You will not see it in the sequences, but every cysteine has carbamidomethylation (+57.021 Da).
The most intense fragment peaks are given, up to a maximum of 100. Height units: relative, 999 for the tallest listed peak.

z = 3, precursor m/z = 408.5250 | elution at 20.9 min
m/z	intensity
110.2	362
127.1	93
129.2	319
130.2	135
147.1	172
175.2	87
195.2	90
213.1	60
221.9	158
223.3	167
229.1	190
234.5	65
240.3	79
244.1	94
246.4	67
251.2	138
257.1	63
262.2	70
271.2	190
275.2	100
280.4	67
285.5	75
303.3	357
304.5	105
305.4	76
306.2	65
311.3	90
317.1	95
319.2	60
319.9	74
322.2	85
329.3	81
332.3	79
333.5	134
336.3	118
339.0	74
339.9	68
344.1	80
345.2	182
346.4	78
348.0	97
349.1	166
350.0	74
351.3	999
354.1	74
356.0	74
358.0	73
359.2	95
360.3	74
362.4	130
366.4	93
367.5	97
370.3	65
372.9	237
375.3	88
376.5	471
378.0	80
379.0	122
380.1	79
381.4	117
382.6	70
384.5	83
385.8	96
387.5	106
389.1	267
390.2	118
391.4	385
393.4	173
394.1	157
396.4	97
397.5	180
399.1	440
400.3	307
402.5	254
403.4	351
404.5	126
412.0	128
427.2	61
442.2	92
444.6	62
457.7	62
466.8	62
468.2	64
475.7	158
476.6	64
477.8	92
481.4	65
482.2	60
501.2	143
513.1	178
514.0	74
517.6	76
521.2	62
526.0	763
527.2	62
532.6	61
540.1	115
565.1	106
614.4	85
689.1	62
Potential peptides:
1) CTHHEGLNQK (99%)
PTMs: only the fixed ones | Elemental formula: C49H78N18O17S | Monoisotopic mass: 1222.5513 Da | Bond coverage: 5 of 9 | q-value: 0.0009 | Source protein: Aspartate beta-hydroxylase domain-containing protein 2 (Asphd2, Q80VP9) | Protein positions: 90-99 | Organism: Mus musculus | Measured neutral mass: 1222.553 Da
Explained peaks:
110.2,immonium H
129.2,y1-18
147.1,y1
244.1,b2-18
262.2,b2
275.2,y2
389.1,y3
399.1,b3

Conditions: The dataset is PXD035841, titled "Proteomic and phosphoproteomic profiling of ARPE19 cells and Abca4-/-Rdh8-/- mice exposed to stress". Species in the dataset: Homo sapiens and Mus musculus. The study examines proteomic and phosphoproteomic changes caused by stress and modulated by phosphodiesterase inhibitors, using SILAC-labelled ARPE19 cells and retinas of light-sensitive Abca4/Rdh8 double-knockout mice. Mouse retinas were compared after bright-light stress versus unstressed controls, and after inhibitor versus vehicle treatment. The runs here are label-free retina proteome runs from one apparent group. Recorded for this sample: genotype: Abca4-/-Rdh8-/- double knockout; material: retina. The enzyme used for digestion was trypsin. Data were collected with HCD fragmentation on Orbitrap Fusion Lumos. Fragment m/z values are accurate only to about 0.5.